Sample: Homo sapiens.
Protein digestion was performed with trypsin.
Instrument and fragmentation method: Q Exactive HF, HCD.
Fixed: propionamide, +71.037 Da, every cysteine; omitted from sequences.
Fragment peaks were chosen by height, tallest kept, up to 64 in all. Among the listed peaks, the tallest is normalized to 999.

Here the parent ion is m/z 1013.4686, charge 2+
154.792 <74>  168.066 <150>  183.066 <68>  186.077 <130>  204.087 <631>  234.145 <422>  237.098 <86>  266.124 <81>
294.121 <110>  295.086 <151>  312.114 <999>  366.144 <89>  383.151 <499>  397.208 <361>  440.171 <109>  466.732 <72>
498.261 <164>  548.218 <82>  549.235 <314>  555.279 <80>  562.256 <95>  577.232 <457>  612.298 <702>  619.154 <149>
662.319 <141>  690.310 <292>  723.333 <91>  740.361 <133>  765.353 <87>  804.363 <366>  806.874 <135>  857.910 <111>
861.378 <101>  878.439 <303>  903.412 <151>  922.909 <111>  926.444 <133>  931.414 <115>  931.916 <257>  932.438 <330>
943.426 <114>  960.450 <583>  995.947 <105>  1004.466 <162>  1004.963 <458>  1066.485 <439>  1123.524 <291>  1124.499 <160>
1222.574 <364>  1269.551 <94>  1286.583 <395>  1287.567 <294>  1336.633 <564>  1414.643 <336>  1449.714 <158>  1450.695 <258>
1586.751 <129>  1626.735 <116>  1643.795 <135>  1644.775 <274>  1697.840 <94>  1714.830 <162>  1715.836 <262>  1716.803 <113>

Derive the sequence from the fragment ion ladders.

The 2+ precursor ion, m/z 1013.4686, has neutral mass 2024.923 Da.

y series from the C-terminal end, starting value H2O + H+ (19.018):
y2 234.145: +215.127 = a gap that fits K + S (order open)
y3 397.208: +163.063 = Y
y4 498.261: +101.053 = T
y5 555.279: +57.018 = G
y6 612.298: +57.019 = G
y7 740.361: +128.063 = Q
y8 903.412: +163.051 = Y
y9 1066.485: +163.073 = Y
y? 1222.574: +156.089 = a gap that fits R, or G + V (order open)
y? 1336.633: +114.059 = N
y? 1449.714: +113.081 = L/I
y? 1643.795: +194.081 = a gap that fits G + H (order open)
y? 1714.830: +71.035 = A
Last y ion to whole peptide (MH+): 311.10 = a gap that fits C(+71.04) + H (order open)

b ladder as read from the N-terminus, with a proton (1.007) as the base:
b2 312.114: +311.107 = a gap that fits C(+71.04) + H (order open)
b3 383.151: +71.037 = A
b4 440.171: +57.020 = G
b5 577.232: +137.061 = H
b6 690.310: +113.078 = L/I
b7 804.363: +114.053 = N
b8 861.378: +57.015 = G
b9 960.450: +99.072 = V
b10 1123.524: +163.074 = Y
b11 1286.583: +163.059 = Y
b12 1414.643: +128.060 = Q

These steps get as far as {311.107}AGHLNGVYYQGGTY{215.127}, leaving the gaps open. L = Leu or Ile.

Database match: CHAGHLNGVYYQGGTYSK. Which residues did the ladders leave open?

Gap 311.107 -> C[+71.0371]H (311.105)
Gap 215.127 -> SK (215.127)
Calculated mass 2024.916 Da; observed 2024.923 Da.

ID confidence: 0.99
Matched peaks: {"234.145": "y2", "266.124": "HAG internal", "312.114": "b2", "383.151": "b3", "397.208": "y3", "440.171": "b4", "498.261": "y4", "549.235": "a5", "555.279": "y5", "562.256": "b10²⁺", "577.232": "b5", "612.298": "y6", "662.319": "a6", "690.310": "b6", "723.333": "y7-NH3", "740.361": "y7", "804.363": "b7", "857.910": "y16²⁺", "861.378": "b8", "903.412": "y8", "926.444": "y17²⁺", "931.414": "b17-H2O²⁺", "931.916": "b17-NH3²⁺", "943.426": "b9-NH3", "960.450": "b9", "1004.466": "precursor-H2O²⁺", "1004.963": "precursor-NH3²⁺", "1066.485": "y9", "1123.524": "b10", "1222.574": "y11", "1269.551": "b11-NH3", "1286.583": "b11", "1336.633": "y12", "1414.643": "b12", "1449.714": "y13", "1586.751": "y14", "1626.735": "y15-NH3", "1643.795": "y15", "1714.830": "y16", "1715.836": "y16 13C"}